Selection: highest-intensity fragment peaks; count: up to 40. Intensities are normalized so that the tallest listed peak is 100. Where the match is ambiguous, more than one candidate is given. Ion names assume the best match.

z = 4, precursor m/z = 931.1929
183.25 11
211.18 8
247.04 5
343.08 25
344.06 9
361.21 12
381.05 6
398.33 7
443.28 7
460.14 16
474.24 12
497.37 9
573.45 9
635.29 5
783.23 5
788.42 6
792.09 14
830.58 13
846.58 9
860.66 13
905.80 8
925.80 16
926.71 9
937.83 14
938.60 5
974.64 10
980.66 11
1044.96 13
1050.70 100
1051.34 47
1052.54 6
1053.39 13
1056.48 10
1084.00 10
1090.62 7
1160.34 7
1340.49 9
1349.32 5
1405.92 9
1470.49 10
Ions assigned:
| m/z | ion |
|---|---|
| 792.09 | y13++ |
| 1056.48 | y17++ |
| 1470.49 | y26++ |
| 980.66 | y26+++ |
| 1050.70 | y28+++ |
| 343.08 | b3+ |
| 474.24 | b4+ |
| 573.45 | b5+ |
| 974.64 | y26-H2O+++ |
| 211.18 | b2-NH3+ |
| 1405.92 | y25++ or b26-H2O++ |
First choice: LNDMVPIEGGPGSSAWWDKVPSKFDNWGEAEFR - probable
PTMs: none
Elemental formula: C169H241N43O51S
Cleavages seen: 6 of 32
Protein match: 2,3,4,5-tetrahydropyridine-2,6-dicarboxylate N-succinyltransferase (dapD, A9W317)
Location: 70-102
Protein's organism: Methylorubrum extorquens
Precursor neutral mass: 3720.742 Da
Order taken from the database: L1-D3, P6-I7, E8-W16, W17-V20, P21-R33

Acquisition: The sample analysed here came from Methylorubrum extorquens PA1. Recorded for this sample: strain: PA1; material: bacterial cells. Enzyme used for proteolysis: trypsin. Fragment spectra were generated by HCD and measured on Orbitrap Fusion. The fragment scans are low resolution (about ±0.5 m/z).